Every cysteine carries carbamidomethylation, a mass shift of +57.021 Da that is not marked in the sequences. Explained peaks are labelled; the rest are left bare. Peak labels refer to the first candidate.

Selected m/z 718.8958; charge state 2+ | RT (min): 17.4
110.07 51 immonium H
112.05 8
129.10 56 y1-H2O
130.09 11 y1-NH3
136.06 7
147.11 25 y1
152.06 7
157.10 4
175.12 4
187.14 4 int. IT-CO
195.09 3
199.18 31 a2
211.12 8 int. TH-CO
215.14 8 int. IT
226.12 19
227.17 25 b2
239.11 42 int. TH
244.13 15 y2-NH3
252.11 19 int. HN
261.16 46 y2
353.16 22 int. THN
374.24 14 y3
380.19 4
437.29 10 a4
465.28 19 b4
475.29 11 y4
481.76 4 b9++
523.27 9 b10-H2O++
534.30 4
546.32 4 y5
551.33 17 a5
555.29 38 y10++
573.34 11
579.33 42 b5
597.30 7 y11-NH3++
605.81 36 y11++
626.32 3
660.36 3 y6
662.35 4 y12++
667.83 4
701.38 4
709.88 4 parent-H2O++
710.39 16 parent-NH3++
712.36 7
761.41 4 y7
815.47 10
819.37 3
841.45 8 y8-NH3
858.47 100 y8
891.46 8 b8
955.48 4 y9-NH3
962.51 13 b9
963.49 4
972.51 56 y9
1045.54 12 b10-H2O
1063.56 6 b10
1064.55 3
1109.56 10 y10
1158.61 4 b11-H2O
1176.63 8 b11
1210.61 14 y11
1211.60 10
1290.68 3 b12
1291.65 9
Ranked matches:
- LITHNPTNATLNK, probability 0.99
Mods: none
Matched intensity: 87%
Backbone bonds with an ion: 12 of 12
Observed mass: 1435.777 Da

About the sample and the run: The analysed material came from Homo sapiens. Conditions of this sample: run type: fraction series; strain: Hep3B; material: cells; health: hepatocellular carcinoma; method: Q Exactive, data-dependent LC-MS/MS; fraction: fraction 9. Tandem mass spectra were obtained by HCD.